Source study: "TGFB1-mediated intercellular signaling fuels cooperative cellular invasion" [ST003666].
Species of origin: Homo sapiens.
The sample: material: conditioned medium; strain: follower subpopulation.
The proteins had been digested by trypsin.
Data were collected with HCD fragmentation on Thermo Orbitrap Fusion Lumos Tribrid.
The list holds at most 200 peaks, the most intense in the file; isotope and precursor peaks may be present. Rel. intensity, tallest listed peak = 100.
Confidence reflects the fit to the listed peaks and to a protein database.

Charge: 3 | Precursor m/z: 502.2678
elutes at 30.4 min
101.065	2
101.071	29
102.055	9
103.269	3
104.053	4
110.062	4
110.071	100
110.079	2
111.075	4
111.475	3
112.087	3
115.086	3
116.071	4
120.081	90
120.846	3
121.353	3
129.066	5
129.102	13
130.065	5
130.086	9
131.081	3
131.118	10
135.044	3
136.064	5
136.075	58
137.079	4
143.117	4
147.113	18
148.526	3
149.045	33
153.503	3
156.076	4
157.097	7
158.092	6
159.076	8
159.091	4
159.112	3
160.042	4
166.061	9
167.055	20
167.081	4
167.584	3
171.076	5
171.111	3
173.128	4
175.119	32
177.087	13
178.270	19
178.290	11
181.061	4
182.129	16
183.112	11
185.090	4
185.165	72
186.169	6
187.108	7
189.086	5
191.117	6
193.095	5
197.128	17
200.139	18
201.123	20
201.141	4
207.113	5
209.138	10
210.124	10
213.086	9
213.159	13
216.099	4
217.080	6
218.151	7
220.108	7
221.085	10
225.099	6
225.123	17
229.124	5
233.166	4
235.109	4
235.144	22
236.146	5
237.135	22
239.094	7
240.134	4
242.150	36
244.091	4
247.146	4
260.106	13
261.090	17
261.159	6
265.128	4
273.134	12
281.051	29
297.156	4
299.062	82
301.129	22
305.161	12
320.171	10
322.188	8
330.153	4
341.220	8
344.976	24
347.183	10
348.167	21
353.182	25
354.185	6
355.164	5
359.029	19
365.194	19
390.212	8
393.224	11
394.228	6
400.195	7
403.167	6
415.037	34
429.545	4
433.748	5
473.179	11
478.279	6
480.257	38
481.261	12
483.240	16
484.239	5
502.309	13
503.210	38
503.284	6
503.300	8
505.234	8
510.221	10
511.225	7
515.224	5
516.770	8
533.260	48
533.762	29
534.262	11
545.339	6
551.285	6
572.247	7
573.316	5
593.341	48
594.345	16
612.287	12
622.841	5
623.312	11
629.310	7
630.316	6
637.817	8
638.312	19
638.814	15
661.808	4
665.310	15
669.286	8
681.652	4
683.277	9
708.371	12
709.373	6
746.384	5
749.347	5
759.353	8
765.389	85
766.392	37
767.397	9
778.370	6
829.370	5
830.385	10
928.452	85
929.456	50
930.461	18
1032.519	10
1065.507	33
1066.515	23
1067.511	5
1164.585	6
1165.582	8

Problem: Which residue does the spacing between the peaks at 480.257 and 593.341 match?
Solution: The separation is 113.084, consistent with leucine or isoleucine (L/I) at residue mass 113.084.

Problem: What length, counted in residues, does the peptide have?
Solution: 13 residues.

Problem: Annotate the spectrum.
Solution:
175.12: y1 +R
322.19: y2 +F
393.22: y3 +A
480.26: y4 +S
593.34: y5 +I
708.37: y6 +D
765.39: y7 +G
928.45: y8 +Y
1065.51: y9 +H
533.26: y9++
1164.59: y10 +V
213.16: b2 +VL
341.22: b3 +Q
158.09: y1-NH3
305.16: y2-NH3
637.82: y11-H2O++
638.31: y11-NH3++
390.21: b7-H2O++
185.17: a2
131.08: int. SA-CO
159.08: int. SA
173.13: int. IS-CO
183.11: int. IS-H2O
201.12: int. IS
209.14: int. VH-CO
237.14: int. VH
242.15: int. LQ
273.13: int. HY-CO
301.13: int. HY
365.19: int. QVH
473.18: int. HYGD
478.28: int. LQVH
101.07: immonium Q
110.07: immonium H
112.09: immonium R-NH3
120.08: immonium F
136.08: immonium Y
111.08: immonium H isotope
137.08: immonium Y isotope
186.17: a2 isotope
394.23: y3 isotope
481.26: y4 isotope
533.76: y9++ isotope
534.26: y9++ 2nd isotope
594.35: y5 isotope
638.81: y11-NH3++ isotope
709.37: y6 isotope
766.39: y7 isotope
767.40: y7 2nd isotope
929.46: y8 isotope
930.46: y8 2nd isotope
1066.52: y9 isotope
1067.51: y9 2nd isotope
1165.58: y10 isotope

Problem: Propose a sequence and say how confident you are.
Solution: VLQVHYGDISAFR - 99%

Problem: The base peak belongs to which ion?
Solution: That's immonium H at m/z 110.071, in other words the immonium ion of histidine.

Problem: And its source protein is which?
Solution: Peptidyl-glycine alpha-amidating monooxygenase (PAM, P19021), residues 163 to 175.

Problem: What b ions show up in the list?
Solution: b2 and b3.